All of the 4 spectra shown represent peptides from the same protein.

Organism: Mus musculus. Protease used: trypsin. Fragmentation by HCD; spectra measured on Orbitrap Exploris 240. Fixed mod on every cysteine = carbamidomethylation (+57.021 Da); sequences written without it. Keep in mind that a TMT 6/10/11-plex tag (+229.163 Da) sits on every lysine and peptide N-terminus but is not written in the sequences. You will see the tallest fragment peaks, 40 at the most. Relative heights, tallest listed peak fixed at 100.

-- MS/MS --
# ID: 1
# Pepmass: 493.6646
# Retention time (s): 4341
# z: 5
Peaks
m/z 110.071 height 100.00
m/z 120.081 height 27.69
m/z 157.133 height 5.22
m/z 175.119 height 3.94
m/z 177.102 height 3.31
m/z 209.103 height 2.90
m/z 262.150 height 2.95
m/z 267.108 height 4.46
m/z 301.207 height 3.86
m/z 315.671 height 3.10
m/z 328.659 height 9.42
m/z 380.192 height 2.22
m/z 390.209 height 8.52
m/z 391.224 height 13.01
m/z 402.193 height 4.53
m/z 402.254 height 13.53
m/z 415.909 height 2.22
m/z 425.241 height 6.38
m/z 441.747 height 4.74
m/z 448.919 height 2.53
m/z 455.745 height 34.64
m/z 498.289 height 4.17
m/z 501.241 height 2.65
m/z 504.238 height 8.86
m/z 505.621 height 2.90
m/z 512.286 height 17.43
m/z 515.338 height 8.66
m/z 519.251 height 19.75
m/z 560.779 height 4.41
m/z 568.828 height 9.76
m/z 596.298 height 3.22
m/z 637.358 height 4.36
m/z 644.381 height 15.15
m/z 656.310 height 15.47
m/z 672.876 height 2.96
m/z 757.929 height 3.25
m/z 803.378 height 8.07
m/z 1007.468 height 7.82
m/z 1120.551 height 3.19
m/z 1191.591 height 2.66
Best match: ATIEHEILHALGFFHEQSR
Reliability: 0.99
Peaks accounted for: 110.071 imm H | 120.081 imm F | 175.119 y1 | 209.103 int(HA) | 262.150 y2 | 267.108 int(EH) | 301.207 b1 | 328.659 y5^2 | 380.192 int(IEH) | 390.209 y3 | 391.224 b5^2 | 402.193 y6^2 | 402.254 b2 | 425.241 b9^3 | 448.919 b10^3 | 455.745 b6^2 | 501.241 y4-H2O | 504.238 y8^2 | 505.621 b12^3 | 512.286 b7^2 | 515.338 b3 | 519.251 y4 | 560.779 y9^2 | 568.828 b8^2 | 596.298 y10^2 | 637.358 b9^2 | 644.381 b4 | 656.310 y5 | 672.876 b10^2 | 757.929 b12^2 | 803.378 y6 | 1007.468 y8 | 1120.551 y9 | 1191.591 y10

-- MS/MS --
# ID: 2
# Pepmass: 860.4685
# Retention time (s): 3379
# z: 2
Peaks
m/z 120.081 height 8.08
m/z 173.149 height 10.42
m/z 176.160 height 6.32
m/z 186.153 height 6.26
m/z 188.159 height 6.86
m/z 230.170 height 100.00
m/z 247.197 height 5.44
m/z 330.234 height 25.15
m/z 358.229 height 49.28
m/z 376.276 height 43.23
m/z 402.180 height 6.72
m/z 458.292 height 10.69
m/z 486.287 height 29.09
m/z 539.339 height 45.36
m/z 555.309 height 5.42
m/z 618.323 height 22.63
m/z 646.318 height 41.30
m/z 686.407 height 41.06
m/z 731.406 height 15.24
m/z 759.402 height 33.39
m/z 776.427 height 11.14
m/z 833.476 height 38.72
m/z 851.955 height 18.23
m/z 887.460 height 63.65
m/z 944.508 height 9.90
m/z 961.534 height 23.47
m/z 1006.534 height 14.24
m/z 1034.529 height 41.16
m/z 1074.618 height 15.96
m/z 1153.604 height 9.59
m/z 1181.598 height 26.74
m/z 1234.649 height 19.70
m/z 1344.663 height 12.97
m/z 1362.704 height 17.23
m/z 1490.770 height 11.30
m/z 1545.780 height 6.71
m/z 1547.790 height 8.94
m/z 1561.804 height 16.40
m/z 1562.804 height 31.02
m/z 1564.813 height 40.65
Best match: QQCLQFFYK
Reliability: 0.99
Peaks accounted for: 120.081 imm F | 230.170 tag ion | 330.234 a1 | 358.229 b1 | 376.276 y1 | 402.180 int(QCL) | 458.292 a2 | 486.287 b2 | 539.339 y2 | 618.323 a3 | 646.318 b3 | 686.407 y3 | 731.406 a4 | 759.402 b4 | 833.476 y4 | 851.955 precursor-NH3^2 | 887.460 b5 | 944.508 y5-NH3 | 961.534 y5 | 1006.534 a6 | 1034.529 b6 | 1074.618 y6 | 1153.604 a7 | 1181.598 b7 | 1234.649 y7 | 1344.663 b8 | 1362.704 y8

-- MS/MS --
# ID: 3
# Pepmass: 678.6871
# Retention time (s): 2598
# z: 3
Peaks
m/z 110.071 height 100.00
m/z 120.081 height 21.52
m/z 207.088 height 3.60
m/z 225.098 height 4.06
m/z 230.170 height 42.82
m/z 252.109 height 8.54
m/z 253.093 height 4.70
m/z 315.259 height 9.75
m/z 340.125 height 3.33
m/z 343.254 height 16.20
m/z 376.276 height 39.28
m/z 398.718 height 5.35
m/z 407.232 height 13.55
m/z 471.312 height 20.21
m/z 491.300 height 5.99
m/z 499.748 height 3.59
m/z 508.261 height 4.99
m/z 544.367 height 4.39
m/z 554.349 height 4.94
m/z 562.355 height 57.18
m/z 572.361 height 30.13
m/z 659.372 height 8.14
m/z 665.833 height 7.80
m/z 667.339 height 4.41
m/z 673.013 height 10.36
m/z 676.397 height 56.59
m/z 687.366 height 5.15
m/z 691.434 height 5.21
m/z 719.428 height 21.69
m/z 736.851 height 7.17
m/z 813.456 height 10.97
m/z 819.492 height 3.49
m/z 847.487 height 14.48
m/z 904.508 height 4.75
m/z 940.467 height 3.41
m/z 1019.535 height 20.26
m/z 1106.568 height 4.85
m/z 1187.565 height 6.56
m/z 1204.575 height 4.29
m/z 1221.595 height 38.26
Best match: IQTFQGDSDHNWK
Reliability: 0.99
Peaks accounted for: 110.071 imm H | 120.081 imm F | 225.098 int(DH-CO) | 230.170 tag ion | 252.109 int(HN) | 253.093 int(DH) | 315.259 a1 | 340.125 int(SDH) | 343.254 b1 | 376.276 y1 | 398.718 y4-NH3^2 | 407.232 y4^2 | 471.312 b2 | 499.748 y6-NH3^2 | 508.261 y6^2 | 544.367 a3 | 554.349 b3-H2O | 562.355 y2 | 572.361 b3 | 659.372 y3-NH3 | 673.013 precursor-NH3^3 | 676.397 y3 | 691.434 a4 | 719.428 b4 | 736.851 b11^2 | 813.456 y4 | 819.492 a5 | 847.487 b5 | 904.508 b6 | 1019.535 b7 | 1106.568 b8 | 1187.565 y8 | 1204.575 b9-NH3 | 1221.595 b9

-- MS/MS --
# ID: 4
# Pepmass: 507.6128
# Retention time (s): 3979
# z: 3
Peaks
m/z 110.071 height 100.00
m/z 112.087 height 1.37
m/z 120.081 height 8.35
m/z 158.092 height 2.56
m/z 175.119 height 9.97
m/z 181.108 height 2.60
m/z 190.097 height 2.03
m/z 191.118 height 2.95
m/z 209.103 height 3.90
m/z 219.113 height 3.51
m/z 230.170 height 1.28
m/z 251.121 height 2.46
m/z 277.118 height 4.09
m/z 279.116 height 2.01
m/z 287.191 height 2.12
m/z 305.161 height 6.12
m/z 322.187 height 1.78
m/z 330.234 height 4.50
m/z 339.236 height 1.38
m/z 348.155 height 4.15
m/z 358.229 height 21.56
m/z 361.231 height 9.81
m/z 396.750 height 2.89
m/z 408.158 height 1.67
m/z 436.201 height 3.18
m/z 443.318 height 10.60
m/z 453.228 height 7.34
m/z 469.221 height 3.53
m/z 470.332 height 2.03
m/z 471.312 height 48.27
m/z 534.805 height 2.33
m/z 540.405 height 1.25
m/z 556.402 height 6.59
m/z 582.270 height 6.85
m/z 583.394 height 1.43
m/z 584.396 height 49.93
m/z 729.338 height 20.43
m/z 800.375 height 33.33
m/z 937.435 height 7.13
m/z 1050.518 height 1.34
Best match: GAILHAFEMFR
Reliability: 0.99
Peaks accounted for: 110.071 imm H | 112.087 imm R-NH3 | 120.081 imm F | 158.092 y1-NH3 | 175.119 y1 | 181.108 int(HA-CO) | 191.118 int(AF-CO) | 209.103 int(HA) | 219.113 int(AF) | 230.170 tag ion | 251.121 int(MF-CO) | 277.118 int(FE) | 279.116 int(MF) | 287.191 b1 | 305.161 y2-NH3 | 322.187 y2 | 330.234 a2 | 348.155 int(AFE) | 358.229 b2 | 361.231 b5^2 | 396.750 b6^2 | 408.158 int(FEM) | 436.201 y3-NH3 | 443.318 a3 | 453.228 y3 | 469.221 y7^2 | 471.312 b3 | 534.805 b8^2 | 556.402 a4 | 582.270 y4 | 584.396 b4 | 729.338 y5 | 800.375 y6 | 937.435 y7 | 1050.518 y8

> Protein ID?
Meprin A subunit alpha (Mep1a, P28825).

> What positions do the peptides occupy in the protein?
GAILHAFEMFR (92-102), ATIEHEILHALGFFHEQSR (150-168), QQCLQFFYK (340-348), IQTFQGDSDHNWK (376-388).

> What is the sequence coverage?
The peptides include 52 of the 747 residues of the protein (7%).